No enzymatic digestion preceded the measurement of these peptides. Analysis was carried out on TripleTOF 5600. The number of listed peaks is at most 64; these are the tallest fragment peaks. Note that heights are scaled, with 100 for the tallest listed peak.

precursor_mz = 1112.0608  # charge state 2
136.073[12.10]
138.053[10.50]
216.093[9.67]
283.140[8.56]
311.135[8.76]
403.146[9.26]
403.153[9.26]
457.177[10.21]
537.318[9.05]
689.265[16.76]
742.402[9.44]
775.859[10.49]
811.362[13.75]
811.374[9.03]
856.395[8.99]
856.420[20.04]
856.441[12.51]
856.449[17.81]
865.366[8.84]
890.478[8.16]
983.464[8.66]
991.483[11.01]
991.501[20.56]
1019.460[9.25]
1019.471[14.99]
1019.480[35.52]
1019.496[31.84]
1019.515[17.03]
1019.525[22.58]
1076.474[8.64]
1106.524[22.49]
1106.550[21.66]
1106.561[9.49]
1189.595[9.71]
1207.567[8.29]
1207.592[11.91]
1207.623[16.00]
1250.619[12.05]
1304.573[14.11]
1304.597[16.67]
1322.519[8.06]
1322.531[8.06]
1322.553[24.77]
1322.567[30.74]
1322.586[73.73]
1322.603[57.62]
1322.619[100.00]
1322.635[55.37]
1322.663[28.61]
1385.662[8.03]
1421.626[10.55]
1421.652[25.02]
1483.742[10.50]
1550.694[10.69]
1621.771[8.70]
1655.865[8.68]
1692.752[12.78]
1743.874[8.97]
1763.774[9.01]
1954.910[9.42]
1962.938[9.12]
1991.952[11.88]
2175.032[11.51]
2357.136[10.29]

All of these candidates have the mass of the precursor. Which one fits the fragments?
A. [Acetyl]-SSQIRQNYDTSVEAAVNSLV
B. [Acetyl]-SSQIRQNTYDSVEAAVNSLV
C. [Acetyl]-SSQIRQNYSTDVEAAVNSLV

C. b and y ions that find a matching peak: 10 for A, 9 for B and 12 for C.

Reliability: 0.99
Interpreted peaks: 136.073 (immonium Y), 742.402 (b6), 775.859 (b13++), 811.374 (b14++), 856.420 (b7), 991.501 (a8), 1019.496 (b8), 1106.524 (b9), 1189.595 (b10-H2O), 1207.567 (b10), 1304.597 (b11-H2O), 1322.603 (b11), 1421.652 (b12), 1550.694 (b13), 1621.771 (b14), 1692.752 (b15)